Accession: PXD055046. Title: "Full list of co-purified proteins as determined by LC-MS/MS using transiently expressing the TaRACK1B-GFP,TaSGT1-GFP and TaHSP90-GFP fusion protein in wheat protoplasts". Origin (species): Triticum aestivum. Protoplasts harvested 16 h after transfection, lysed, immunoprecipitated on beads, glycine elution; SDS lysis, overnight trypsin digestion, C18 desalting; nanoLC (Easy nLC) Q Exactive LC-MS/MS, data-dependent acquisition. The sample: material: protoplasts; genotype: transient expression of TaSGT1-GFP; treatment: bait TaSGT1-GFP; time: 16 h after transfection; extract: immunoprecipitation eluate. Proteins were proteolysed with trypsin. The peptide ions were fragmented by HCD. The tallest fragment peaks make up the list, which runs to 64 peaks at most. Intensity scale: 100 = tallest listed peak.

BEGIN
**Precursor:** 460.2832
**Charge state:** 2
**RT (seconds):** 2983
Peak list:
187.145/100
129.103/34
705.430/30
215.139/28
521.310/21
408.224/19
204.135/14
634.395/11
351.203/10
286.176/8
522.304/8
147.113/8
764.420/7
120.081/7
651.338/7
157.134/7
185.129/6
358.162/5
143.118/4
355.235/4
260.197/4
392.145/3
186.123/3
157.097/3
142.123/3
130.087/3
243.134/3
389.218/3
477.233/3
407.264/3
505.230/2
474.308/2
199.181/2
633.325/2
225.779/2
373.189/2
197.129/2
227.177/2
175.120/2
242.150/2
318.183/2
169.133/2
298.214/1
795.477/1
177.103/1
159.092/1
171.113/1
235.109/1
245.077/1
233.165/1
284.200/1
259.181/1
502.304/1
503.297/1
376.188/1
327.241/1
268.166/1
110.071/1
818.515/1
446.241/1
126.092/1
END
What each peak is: 147.113 [y1+] | 204.135 [y2+] | 351.203 [y3+] | 408.224 [y4+] | 521.310 [y5+] | 634.395 [y6+] | 705.430 [y7+] | 818.515 [y8+] | 215.139 [b2+] | 286.176 [b3+] | 129.103 [y1-H2O+] | 130.087 [y1-NH3+] | 186.123 [y2-H2O+] | 197.129 [b2-H2O+] | 268.166 [b3-H2O+] | 187.145 [a2+] | 143.118 [int LG-CO] | 157.134 [int LA-CO] | 171.113 [int LG] | 185.129 [int LA] | 199.181 [int IL-CO] | 227.177 [int IL] | 284.200 [int ILG] | 298.214 [int LAI] | 318.183 [int LGF] | 355.235 [int AILG] | 120.081 [Imm-F]
Top candidate: TLAILGFGK
Est. probability: 0.99
Competing matches: none
Modified residues: none | Molecular formula: C44H74N10O11 | Bonds covered: 8 of 8 | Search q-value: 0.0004 | Order not shown by the fragments: none